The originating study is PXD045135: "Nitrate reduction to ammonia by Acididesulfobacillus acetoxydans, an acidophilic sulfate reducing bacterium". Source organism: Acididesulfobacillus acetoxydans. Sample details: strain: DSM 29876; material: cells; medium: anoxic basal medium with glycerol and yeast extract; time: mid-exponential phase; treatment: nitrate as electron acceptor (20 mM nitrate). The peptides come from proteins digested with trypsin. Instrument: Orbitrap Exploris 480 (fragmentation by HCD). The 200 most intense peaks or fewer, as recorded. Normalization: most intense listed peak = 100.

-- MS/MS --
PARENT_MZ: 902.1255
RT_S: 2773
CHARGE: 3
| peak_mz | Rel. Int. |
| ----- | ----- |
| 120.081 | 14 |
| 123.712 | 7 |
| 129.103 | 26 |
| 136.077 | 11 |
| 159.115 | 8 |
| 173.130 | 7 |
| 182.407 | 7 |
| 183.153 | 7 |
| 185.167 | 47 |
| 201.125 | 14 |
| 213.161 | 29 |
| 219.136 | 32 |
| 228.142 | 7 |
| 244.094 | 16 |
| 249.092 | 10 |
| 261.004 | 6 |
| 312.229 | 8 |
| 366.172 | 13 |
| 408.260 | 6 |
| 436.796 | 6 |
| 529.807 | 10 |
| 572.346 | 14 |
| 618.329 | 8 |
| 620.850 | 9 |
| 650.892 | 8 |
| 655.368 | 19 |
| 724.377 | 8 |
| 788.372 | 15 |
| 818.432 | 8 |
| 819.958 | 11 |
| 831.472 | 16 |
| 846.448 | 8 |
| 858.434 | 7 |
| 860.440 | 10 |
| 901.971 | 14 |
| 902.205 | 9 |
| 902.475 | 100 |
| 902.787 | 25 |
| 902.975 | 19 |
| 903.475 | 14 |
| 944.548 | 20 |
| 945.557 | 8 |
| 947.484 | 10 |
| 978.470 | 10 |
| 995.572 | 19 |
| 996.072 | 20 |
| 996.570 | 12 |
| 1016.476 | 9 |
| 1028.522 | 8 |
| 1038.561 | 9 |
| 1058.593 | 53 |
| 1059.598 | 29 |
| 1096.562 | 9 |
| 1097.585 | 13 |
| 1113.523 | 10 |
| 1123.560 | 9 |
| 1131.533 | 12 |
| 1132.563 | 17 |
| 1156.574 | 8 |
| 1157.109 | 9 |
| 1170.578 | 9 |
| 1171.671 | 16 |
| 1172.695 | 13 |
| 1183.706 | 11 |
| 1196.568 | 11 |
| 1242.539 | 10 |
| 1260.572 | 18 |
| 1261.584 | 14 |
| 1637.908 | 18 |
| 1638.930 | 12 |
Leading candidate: VLVEKFDIGGISSVEDDLKM[Oxidation]FM[Oxidation]TV, 0.99
Mods: oxidation on M20 and oxidation on M22
Formula: C120H194N26O40S2
Error: +5.9 ppm
Explained intensity: 44%
Protein: Hydroxylamine reductase (hcp, A0A8S0W699)
Protein positions: 526-549
Organism: Acididesulfobacillus acetoxydans
Neutral mass: 2703.355 Da
Interpreted peaks: b10 (1058.593), a2 (185.167), y2 (219.136), b2 (213.161), b10 M+1 (1059.598), b8 (944.548), y10 (1260.572), y20^2+ (1132.563), b11 (1171.671), b7 (831.472), y6 (788.372), y2-18 (201.125), immonium F (120.081), y10 M+1 (1261.584), y3 (366.172), y9 (1131.533), y10-18 (1242.539), y9-18 (1113.523), b10^2+ (529.807), M[Oxidation]T internal (249.092), b20^2+ (1096.562), b12-18^2+ (620.850), y8 (1016.476), y20-18^2+ (1123.560), b8 M+1 (945.557), y6-64 (724.377), b3 (312.229)